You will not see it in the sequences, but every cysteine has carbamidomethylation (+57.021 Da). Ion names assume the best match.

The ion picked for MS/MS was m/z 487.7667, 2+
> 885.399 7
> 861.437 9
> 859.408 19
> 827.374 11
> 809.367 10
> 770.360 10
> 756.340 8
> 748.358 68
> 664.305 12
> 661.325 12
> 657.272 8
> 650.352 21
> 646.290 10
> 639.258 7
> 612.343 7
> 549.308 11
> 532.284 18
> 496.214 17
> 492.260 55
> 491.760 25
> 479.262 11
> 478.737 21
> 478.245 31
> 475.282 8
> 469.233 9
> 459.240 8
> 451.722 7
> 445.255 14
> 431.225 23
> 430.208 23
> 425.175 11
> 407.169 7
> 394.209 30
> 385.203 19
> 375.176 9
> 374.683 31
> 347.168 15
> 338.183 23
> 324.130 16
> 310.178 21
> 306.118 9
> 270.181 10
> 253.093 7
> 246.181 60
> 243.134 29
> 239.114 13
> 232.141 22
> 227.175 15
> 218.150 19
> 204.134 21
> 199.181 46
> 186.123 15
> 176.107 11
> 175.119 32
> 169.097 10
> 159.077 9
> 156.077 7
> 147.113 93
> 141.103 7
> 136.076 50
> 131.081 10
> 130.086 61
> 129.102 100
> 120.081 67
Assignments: y1 at 175.119; y2 at 232.141; y3 at 347.168; y5 at 532.284; y6 at 661.325; y7 at 748.358; y7 2+ at 374.683; y8 at 861.437; y8 2+ at 431.225; b2 at 227.175; a2 at 199.181
Proposed peptide: LLSEGKDGR
Probability correct: 0.99
Share of listed intensity explained: 21%
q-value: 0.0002
Protein: Vitellogenin domain-containing protein (pum2, A0A8C4GTF6)
Position in protein: 969-977
Organism: Dicentrarchus labrax
Order taken from the database: G5-K6

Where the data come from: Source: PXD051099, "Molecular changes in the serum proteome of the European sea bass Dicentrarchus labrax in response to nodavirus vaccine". The sample was taken from Dicentrarchus labrax. The peptides result from digestion with trypsin. The data come from Orbitrap Exploris 480.